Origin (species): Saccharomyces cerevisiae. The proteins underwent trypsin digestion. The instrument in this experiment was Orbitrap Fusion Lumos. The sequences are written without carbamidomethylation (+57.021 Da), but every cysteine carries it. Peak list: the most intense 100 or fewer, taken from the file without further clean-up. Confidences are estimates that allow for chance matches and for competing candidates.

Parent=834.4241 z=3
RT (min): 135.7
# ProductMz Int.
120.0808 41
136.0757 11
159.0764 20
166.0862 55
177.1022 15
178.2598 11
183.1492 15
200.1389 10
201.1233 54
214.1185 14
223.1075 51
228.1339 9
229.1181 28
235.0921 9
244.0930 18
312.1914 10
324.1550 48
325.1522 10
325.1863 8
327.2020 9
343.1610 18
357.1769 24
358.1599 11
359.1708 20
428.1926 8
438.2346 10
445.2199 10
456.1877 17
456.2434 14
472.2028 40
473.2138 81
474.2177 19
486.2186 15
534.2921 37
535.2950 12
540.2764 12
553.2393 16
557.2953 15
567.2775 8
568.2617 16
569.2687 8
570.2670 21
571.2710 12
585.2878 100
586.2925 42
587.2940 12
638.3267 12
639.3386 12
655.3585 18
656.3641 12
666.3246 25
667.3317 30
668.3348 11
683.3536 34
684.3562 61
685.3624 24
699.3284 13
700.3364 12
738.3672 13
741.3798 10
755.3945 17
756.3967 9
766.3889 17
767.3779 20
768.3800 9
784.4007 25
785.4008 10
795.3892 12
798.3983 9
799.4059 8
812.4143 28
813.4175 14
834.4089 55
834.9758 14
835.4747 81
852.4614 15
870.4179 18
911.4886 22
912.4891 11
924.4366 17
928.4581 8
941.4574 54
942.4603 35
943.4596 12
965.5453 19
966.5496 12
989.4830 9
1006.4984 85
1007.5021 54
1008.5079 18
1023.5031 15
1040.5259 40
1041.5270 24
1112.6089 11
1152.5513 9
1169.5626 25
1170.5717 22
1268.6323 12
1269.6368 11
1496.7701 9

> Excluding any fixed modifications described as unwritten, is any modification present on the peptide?
No.

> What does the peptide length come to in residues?
23 residues.

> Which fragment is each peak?
| m/z | ion |
|---|---|
| 166.0862 | y1 |
| 223.1075 | y2 |
| 324.1550 | y3 |
| 534.2921 | y5 |
| 1006.4984 | y9 |
| 229.1181 | b2 |
| 358.1599 | b3 |
| 472.2028 | b4 |
| 585.2878 | b5 |
| 684.3562 | b6 |
| 755.3945 | b7 |
| 870.4179 | b8 |
| 941.4574 | b9 |
| 1040.5259 | b10 |
| 1169.5626 | b11 |
| 1268.6323 | b12 |
| 567.2775 | b5-H2O |
| 568.2617 | b5-NH3 |
| 667.3317 | b6-NH3 |
| 738.3672 | b7-NH3 |
| 924.4366 | b9-NH3 |
| 1023.5031 | b10-NH3 |
| 1152.5513 | b11-NH3 |
| 201.1233 | a2 |
| 557.2953 | a5 |
| 656.3641 | a6 |
| 159.0764 | int(TG) |
| 200.1389 | int(NL-CO) |
| 214.1185 | int(VN) |
| 228.1339 | int(NL) |
| 244.0930 | int(EN) |
| 312.1914 | int(PIT) |
| 325.1522 | int(EVN-H2O) |
| 325.1863 | int(NIP) |
| 327.2020 | int(NLV) |
| 343.1610 | int(EVN) |
| 357.1769 | int(IEN) |
| 359.1708 | int(PFN) |
| 456.2434 | int(ENLV) |
| 473.2138 | int(PFNN) |
| 570.2670 | int(PFNNP) |
| 683.3536 | int(PFNNPI) |
| 120.0808 | immonium F |
| 474.2177 | int(PFNN) iso1 |
| 535.2950 | y5 iso1 |
| 569.2687 | b5-NH3 iso1 |
| 571.2710 | int(PFNNP) iso1 |
| 586.2925 | b5 iso1 |
| 587.2940 | b5 iso2 |
| 668.3348 | b6-NH3 iso1 |
| 685.3624 | b6 iso1 |
| 756.3967 | b7 iso1 |
| 942.4603 | b9 iso1 |
| 943.4596 | b9 iso2 |
| 1007.5021 | y9 iso1 |
| 1008.5079 | y9 iso2 |
| 1041.5270 | b10 iso1 |
| 1170.5717 | b11 iso1 |
| 1269.6368 | b12 iso1 |

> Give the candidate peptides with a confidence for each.
DIENLVADAVEVNIPFNNPITGF - 0.99

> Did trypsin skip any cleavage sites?
The peptide contains none.

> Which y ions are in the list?
y1, y2, y3, y5 and y9.